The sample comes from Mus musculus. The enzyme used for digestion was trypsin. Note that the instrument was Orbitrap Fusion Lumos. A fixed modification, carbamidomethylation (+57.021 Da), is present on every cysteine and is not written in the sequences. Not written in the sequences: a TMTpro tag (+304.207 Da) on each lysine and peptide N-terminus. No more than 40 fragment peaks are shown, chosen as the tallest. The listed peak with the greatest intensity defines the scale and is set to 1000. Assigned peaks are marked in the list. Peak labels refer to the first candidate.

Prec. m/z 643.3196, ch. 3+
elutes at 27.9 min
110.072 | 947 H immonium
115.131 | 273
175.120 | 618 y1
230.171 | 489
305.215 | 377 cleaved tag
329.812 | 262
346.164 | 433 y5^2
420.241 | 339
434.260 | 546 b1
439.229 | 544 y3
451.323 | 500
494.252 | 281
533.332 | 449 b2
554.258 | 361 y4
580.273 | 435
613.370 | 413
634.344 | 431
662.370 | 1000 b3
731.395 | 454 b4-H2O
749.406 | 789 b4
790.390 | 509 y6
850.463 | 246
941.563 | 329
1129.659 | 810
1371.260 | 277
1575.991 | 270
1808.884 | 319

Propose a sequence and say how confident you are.
EVESPYEVHDYTR (confident, 99%)